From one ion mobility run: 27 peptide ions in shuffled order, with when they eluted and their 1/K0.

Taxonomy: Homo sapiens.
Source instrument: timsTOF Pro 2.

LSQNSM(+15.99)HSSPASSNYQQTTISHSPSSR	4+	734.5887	32.4	0.986
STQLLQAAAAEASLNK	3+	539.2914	68.1	0.878
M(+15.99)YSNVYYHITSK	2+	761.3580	44.8	1.052
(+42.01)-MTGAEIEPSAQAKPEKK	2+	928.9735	43.8	1.191
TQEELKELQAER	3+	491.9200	40.4	0.809
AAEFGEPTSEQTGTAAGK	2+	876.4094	41.0	1.087
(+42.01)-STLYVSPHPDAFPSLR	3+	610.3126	79.7	0.944
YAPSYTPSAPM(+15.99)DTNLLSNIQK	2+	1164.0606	73.2	1.276
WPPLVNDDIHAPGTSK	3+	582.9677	66.8	0.909
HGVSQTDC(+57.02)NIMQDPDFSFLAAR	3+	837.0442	80.6	0.943
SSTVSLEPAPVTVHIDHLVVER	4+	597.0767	74.0	0.924
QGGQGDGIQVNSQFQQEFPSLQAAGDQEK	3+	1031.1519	77.2	1.062
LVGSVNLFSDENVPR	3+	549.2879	74.5	0.861
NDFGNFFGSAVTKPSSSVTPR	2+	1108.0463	71.3	1.248
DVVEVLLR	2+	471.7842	74.3	0.842
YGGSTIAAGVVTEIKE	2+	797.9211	68.0	1.086
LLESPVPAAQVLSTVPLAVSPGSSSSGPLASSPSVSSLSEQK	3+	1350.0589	100.4	1.245
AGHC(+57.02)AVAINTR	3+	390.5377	31.0	0.761
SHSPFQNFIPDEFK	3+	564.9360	76.5	0.828
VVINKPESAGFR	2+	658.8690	41.2	0.992
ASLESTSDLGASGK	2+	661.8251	41.1	0.973
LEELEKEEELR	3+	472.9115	45.9	0.819
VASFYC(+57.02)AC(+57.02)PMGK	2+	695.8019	55.6	1.005
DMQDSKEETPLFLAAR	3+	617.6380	66.6	0.939
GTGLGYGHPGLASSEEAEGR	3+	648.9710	45.0	0.901
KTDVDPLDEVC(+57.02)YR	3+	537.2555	59.4	0.827
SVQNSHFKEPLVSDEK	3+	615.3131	38.6	0.905